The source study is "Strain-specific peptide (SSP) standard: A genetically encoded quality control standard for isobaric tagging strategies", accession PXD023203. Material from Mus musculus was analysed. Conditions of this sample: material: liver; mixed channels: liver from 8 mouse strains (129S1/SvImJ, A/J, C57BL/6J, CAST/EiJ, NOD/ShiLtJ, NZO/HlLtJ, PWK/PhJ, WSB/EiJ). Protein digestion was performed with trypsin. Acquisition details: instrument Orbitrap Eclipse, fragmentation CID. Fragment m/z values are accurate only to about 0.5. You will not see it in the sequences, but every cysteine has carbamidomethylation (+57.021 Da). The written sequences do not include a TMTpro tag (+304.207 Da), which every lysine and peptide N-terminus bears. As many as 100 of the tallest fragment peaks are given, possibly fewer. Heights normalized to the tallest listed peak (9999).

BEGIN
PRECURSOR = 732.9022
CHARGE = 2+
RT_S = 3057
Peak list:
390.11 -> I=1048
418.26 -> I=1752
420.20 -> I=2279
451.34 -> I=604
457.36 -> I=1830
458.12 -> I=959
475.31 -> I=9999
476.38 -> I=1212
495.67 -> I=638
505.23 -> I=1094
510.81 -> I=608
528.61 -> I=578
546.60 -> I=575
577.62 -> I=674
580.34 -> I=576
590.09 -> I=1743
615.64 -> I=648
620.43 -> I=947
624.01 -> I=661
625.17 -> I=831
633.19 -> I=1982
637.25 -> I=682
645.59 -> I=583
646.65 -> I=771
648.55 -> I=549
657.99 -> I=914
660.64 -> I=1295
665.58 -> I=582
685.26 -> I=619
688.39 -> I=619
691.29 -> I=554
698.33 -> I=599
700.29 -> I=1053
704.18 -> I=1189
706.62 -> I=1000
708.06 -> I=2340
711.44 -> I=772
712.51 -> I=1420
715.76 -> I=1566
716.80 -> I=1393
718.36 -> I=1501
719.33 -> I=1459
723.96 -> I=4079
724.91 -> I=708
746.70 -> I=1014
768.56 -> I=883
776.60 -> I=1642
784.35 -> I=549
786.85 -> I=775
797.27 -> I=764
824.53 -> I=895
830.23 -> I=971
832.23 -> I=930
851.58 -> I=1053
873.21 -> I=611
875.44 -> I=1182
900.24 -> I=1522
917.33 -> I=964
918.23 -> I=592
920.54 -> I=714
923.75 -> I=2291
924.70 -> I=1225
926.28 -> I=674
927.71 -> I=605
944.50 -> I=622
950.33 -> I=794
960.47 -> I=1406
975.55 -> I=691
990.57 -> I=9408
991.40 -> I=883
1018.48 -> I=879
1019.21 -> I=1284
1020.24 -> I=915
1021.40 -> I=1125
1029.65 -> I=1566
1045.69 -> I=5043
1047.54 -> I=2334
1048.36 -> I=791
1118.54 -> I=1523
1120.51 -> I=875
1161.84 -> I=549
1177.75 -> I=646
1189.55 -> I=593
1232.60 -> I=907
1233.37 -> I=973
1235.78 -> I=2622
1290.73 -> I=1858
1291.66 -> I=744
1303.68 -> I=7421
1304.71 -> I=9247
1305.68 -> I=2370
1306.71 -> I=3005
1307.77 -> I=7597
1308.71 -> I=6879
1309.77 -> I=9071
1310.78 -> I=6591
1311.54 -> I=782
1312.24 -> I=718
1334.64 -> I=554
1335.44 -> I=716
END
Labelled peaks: 418.26 -> b1; 475.31 -> y4; 476.38 -> y4 isotope; 505.23 -> b2; 719.33 -> y6; 723.96 -> prec-H2O^2+; 875.44 -> b5; 960.47 -> y8; 990.57 -> b6; 991.40 -> b6 isotope; 1047.54 -> y9; 1048.36 -> y9 isotope; 1118.54 -> b7; 1189.55 -> b8; 1290.73 -> b9; 1291.66 -> b9 isotope
Match: LSQLEDQATR
Match confidence: 99%
Also possible: none
Precursor error: -0.4 ppm | Cleavages seen: 8 of 9 | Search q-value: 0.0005 | Source protein: Nuclear mitotic apparatus protein 1 (Numa1, E9Q7G0) | Observed mass: 1463.790 Da